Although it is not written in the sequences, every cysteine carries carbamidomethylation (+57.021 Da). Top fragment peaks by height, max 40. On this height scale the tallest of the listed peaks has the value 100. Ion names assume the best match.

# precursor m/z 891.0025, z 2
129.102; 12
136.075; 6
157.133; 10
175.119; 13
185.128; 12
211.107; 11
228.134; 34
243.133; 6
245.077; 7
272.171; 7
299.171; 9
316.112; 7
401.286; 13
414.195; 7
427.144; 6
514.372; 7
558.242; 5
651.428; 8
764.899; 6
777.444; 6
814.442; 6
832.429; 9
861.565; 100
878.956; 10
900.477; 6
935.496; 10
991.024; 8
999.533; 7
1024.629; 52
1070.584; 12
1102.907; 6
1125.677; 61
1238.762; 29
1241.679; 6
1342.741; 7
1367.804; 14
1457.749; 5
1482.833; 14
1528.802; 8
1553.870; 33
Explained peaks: 175.119 is y1+, 401.286 is y3+, 514.372 is y4+, 651.428 is y5+, 861.565 is y7+, 1024.629 is y8+, 1125.677 is y9+, 1238.762 is y10+, 1367.804 is y11+, 1482.833 is y12+, 1553.870 is y13+, 777.444 is y13++, 228.134 is b2+, 299.171 is b3+, 414.195 is b4+, 211.107 is b2-NH3+, 243.133 is internal EL, 245.077 is internal DE, 316.112 is internal ADE, 136.075 is immonium Y
Candidate peptides:
1. VQADELTYPLHIIIR (99%)
Modified residues: none
Molecular formula: C82H133N21O23
Precursor error: +1.2 ppm
Matched intensity: 73%
From protein: Metal-dependent carboxypeptidase (BATR1942_08895, A0ABN3ZD92)
Neutral mass: 1779.990 Da

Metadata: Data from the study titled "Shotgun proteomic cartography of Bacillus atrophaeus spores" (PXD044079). Organism(s): Bacillus atrophaeus ATCC 9372. Conditions of this sample: strain: ATCC 9372; material: spores; extract: SDS-PAGE single band, trypsin digest. Protease used: trypsin. The peptides were measured on Q Exactive HF.